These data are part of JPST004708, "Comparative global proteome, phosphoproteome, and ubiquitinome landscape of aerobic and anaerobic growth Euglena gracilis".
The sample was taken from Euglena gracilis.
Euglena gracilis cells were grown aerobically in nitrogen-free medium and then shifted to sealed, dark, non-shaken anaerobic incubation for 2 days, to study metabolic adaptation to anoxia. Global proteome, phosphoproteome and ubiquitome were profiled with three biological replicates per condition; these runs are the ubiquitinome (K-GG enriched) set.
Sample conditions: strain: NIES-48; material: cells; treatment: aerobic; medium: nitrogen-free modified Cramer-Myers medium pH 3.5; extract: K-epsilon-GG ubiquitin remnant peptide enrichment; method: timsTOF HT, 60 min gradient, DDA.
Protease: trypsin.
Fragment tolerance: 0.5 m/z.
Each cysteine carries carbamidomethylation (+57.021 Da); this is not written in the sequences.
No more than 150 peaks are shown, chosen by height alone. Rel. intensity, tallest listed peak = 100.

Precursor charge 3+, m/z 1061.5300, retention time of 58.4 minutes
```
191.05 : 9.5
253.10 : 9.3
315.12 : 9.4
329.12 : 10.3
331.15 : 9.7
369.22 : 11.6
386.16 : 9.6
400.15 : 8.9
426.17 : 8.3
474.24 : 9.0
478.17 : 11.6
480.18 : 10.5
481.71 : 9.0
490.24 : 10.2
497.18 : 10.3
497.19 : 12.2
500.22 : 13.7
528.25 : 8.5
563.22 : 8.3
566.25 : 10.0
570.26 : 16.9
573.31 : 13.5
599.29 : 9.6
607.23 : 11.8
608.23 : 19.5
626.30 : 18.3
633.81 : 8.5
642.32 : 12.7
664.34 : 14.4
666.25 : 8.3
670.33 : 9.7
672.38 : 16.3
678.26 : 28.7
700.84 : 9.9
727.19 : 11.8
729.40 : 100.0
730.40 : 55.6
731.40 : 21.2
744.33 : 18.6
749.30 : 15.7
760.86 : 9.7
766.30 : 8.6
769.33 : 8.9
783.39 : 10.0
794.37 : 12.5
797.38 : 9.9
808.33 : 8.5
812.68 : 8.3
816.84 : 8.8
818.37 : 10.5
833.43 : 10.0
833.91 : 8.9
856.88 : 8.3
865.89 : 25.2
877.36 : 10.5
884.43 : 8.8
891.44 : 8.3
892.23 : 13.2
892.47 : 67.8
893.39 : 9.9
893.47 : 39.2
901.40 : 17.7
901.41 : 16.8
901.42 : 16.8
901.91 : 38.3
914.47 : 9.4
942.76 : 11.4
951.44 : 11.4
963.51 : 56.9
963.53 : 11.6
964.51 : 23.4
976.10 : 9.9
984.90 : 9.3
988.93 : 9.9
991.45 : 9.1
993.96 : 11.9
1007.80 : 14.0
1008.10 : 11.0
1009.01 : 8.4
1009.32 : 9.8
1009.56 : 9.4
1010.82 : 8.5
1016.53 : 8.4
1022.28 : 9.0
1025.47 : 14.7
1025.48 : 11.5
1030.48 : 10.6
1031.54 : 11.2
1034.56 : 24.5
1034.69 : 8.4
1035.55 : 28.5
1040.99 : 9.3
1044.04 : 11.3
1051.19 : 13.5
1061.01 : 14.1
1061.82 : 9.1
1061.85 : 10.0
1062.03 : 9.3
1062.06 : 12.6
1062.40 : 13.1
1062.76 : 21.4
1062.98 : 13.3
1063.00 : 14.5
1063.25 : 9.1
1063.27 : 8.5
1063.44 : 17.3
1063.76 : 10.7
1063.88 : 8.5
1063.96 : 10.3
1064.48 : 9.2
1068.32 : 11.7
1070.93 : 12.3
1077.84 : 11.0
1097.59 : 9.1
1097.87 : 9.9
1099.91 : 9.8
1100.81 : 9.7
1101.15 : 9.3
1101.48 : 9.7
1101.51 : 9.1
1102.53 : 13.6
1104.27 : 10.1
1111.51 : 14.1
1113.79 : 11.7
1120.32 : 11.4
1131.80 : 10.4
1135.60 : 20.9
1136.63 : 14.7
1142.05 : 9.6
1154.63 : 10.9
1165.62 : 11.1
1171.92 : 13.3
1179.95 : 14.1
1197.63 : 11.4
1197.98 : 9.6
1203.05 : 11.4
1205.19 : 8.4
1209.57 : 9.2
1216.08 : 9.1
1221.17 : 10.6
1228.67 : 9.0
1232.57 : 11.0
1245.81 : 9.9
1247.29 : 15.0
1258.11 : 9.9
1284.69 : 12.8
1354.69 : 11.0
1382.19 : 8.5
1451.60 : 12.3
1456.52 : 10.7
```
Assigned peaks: y4 = 474.24; y5 +V = 573.31; y6 +V = 672.38; y7 +G = 729.40; y8 +Y = 892.47; y9 +A = 963.51; y10 +A = 1034.56; y11 +T = 1135.60; y19^2 = 976.10; b3 +GAW = 315.12; b4 +Y = 478.17; b5 +E = 607.23; b6 +A = 678.26; b7 +A = 749.30; b8 +Q = 877.36; b9 +N = 991.45; b12 +AGI = 1232.57; b17^2 = 865.89; b18^2 +A = 901.91; y10-H2O = 1016.53; b11-H2O or b22-H2O^2 = 1101.48; y7+i = 730.40; y8+i = 893.39; y11+i = 1136.63
Match: GAWYEAAQNAGIGVNEVAVFTAAYGVVEVAR
Confidence in the match: 98%
PTMs: none
Calculated mass: 3181.5833 Da
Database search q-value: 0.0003
Protein match: Chloroplast light-harvesting complex I protein (Lhca5, A8HPC6)
Residues: 260-290
Residues whose order the peaks leave open: G1-W3, A10-I12, G13-V17, V19-F20, E28-R31